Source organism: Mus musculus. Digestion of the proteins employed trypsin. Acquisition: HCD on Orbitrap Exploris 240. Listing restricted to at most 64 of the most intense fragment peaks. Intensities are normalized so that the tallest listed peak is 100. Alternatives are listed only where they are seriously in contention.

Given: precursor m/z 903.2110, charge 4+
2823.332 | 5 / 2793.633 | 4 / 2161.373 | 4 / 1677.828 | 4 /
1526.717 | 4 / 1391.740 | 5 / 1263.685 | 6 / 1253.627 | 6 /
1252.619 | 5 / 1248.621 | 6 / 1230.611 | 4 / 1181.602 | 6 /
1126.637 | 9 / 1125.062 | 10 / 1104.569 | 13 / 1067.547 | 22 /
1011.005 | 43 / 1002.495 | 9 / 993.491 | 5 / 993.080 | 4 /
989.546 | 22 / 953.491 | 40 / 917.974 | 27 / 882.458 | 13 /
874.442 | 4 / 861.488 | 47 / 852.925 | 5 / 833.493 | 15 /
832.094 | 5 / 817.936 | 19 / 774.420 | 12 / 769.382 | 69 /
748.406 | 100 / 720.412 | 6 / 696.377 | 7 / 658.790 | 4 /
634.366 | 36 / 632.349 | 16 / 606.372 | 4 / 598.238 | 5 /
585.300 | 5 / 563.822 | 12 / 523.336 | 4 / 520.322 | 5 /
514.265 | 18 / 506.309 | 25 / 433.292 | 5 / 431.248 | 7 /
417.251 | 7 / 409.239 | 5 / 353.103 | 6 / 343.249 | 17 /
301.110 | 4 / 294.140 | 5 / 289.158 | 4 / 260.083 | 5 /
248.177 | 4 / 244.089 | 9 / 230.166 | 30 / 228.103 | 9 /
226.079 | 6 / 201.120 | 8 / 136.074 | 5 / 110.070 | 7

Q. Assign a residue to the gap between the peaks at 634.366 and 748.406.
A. For a gap of 114.040, the match is asparagine (N), with residue mass 114.043.

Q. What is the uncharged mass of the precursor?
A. Multiplying (m/z − 1.00728) by 4 gives a neutral mass of 3608.815 Da.

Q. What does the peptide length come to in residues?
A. The peptide is 30 residues long.

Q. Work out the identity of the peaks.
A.
m/z 289.158: y3 +GGR
m/z 514.265: y5 +PQ
m/z 585.300: y6 +A
m/z 769.382: y8 +PS
m/z 1126.637: y9 +K(+229.16)
m/z 563.822: y9++
m/z 1263.685: y10 +H
m/z 632.349: y10++
m/z 1391.740: y11 +Q
m/z 696.377: y11++
m/z 774.420: y13++ +GV
m/z 817.936: y14++ +S
m/z 882.458: y15++ +E
m/z 917.974: y16++ +A
m/z 953.491: y17++ +A
m/z 1011.005: y18++ +D
m/z 1067.547: y19++ +L
m/z 1125.062: y20++ +D
m/z 1181.602: y21++ +L
m/z 1253.627: y23++ +GS
m/z 343.249: b1 +(+229.16)-I
m/z 506.309: b2 +Y
m/z 634.366: b3 +Q
m/z 748.406: b4 +N
m/z 861.488: b5 +I
m/z 989.546: b6 +Q
m/z 1104.569: b7 +D
m/z 1248.621: b9 +GS
m/z 1002.495: y18-NH3++
m/z 1230.611: b9-H2O
m/z 606.372: a3
m/z 720.412: a4
m/z 833.493: a5
m/z 201.120: int. SL
m/z 244.089: int. QD
m/z 260.083: int. DGS
m/z 301.110: int. QDG
m/z 110.070: immonium H
m/z 136.074: immonium Y
m/z 230.166: tag ion

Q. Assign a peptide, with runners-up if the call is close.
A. (+229.16)-IYQNIQDGSLDLDAAESGVQHK(+229.16)PSAPQGGR (99%)

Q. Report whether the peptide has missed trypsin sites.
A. Count: 0.